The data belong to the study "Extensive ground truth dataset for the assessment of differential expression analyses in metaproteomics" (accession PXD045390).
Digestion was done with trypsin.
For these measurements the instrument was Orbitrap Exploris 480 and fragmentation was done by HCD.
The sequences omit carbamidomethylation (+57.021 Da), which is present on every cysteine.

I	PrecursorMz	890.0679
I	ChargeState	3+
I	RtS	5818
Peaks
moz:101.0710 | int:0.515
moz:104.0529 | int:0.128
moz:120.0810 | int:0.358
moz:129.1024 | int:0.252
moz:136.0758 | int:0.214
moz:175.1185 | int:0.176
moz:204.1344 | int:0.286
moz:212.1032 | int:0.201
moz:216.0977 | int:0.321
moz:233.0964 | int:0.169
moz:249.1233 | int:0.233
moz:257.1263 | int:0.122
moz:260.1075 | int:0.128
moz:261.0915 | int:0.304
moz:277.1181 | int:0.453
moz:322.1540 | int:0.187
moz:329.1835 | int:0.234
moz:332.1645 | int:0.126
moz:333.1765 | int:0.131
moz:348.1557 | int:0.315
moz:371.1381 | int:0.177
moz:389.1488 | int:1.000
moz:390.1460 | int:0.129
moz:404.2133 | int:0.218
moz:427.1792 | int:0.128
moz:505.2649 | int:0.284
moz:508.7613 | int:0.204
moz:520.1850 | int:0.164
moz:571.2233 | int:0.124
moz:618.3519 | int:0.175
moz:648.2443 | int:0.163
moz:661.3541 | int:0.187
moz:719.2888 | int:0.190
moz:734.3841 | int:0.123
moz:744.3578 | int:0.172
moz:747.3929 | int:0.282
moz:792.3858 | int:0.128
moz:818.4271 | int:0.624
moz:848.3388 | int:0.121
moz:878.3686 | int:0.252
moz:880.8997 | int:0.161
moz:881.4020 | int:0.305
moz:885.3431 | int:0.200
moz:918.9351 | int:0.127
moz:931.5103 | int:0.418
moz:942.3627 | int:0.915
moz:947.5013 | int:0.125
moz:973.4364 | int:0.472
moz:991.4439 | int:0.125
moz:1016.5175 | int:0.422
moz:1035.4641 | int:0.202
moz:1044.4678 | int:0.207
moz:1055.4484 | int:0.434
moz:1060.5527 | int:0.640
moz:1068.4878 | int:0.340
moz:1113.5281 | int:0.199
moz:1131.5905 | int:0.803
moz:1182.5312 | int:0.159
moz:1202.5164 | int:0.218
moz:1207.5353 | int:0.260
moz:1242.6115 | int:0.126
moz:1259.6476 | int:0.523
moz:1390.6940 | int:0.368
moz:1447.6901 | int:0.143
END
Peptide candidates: {"FEAANPDVDIEM[+15.9949]IYAPHDAYNEK": "probable"}
Modifications: oxidation on M12
Elemental formula: C118H170N28O41S
Theoretical neutral mass: 2667.1799 Da
Mass error: +0.7 ppm
Matched intensity: 18%
Neutral mass: 2667.182 Da
Peak annotations: 104.0529 = M immonium, 120.0810 = F immonium, 129.1024 = y1-H2O, 136.0758 = Y immonium, 249.1233 = a2, 277.1181 = b2, 348.1557 = b3, 973.4364 = y8, 1044.4678 = y9, 1068.4878 = y18++, 1207.5353 = y10
Likely interfering peptide: MEQMQAEIAELTAEGK, 2+, precursor 889.92. Ions: 204.1344 = y2, 261.0915 = b2, 333.1765 = y3, 389.1488 = b3, 404.2133 = y4, 505.2649 = y5, 520.1850 = b4, 648.2443 = b5, 719.2888 = b6, 747.3929 = y7, 818.4271 = y8, 931.5103 = y9, 1060.5527 = y10, 1131.5905 = y11, 1259.6476 = y12, 1390.6940 = y13